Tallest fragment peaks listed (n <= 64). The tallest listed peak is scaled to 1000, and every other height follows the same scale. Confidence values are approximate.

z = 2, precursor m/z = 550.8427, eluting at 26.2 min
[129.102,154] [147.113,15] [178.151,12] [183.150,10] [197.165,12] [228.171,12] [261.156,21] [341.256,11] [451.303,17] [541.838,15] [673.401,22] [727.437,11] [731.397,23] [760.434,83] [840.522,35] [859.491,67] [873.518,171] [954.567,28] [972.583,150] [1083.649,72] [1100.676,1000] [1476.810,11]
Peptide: KVISGIAREK
ID confidence: almost certain
Monoisotopic mass: 1099.6713 Da
Precursor mass error: -0.4 ppm
Bond coverage: 5 of 9
Organism: Homo sapiens
Peak identities:
[129.102,154](y1-H2O) [147.113,15](y1) [178.151,12](n/a) [183.150,10](n/a) [197.165,12](n/a) [228.171,12](b2) [261.156,21](n/a) [341.256,11](b3) [451.303,17](n/a) [541.838,15](p-H2O++) [673.401,22](y6) [727.437,11](n/a) [731.397,23](n/a) [760.434,83](y7) [840.522,35](n/a) [859.491,67](n/a) [873.518,171](y8) [954.567,28](b9) [972.583,150](y9) [1083.649,72](n/a) [1100.676,1000](p) [1476.810,11](n/a)

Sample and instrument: Species: Homo sapiens. Recorded for this sample: strain: ECN90 beta-cell line; material: pancreatic beta cells; treatment: interferon-alpha; fraction: even HPLC fractions pool. Undigested sample; no protease applied. MS/MS acquired on Q Exactive HF.